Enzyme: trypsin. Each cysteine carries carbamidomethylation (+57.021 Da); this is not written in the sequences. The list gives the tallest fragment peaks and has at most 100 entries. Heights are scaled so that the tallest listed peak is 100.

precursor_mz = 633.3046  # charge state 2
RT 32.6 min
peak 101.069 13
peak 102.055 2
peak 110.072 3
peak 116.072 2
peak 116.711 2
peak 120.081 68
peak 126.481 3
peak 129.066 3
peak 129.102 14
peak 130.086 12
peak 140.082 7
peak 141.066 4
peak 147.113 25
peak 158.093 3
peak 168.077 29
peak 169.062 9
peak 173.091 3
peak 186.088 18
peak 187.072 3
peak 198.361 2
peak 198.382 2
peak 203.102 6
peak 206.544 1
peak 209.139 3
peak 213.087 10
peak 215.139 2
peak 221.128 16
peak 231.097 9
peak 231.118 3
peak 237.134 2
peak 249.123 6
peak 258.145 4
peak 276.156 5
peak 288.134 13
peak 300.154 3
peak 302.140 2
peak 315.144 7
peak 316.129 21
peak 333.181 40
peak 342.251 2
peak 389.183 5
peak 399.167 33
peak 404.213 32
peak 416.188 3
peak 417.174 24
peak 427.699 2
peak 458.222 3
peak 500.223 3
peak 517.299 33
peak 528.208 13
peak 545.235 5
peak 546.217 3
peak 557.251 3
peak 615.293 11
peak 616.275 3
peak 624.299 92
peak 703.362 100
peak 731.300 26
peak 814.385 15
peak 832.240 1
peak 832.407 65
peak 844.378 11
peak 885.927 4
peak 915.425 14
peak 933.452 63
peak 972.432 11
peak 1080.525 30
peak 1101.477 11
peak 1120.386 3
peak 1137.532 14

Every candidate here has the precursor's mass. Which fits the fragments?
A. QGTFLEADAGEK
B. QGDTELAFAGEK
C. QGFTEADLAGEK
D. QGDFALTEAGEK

QGFTEADLAGEK, candidate C.

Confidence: 0.99
Assignments:
101.07	a1
102.06	imm(E)
120.08	imm(F)
129.07	int(AG)
129.10	y1-H2O
130.09	y1-NH3
147.11	y1
158.09	a2
168.08	b2-H2O
169.06	b2-NH3
186.09	b2
187.07	int(AD)
203.10	int(TE-CO)
213.09	int(TE-H2O)
221.13	int(FT-CO)
231.10	int(TE)
249.12	int(FT)
258.15	y2-H2O
276.16	y2
300.15	int(ADL)
315.14	b3-H2O
316.13	b3-NH3
333.18	y3
404.21	y4
416.19	b4-H2O
417.17	b4-NH3
458.22	y9-H2O++
517.30	y5
545.24	b5-H2O
546.22	b5-NH3
615.29	y6-NH3
616.28	b6-H2O
624.30	parent-H2O++
703.36	y7
731.30	b7-H2O
814.39	y8-H2O
832.41	y8
844.38	b8-H2O
915.43	b9-H2O
933.45	y9
972.43	b10-H2O
1080.53	y10
1101.48	b11-H2O
1137.53	y11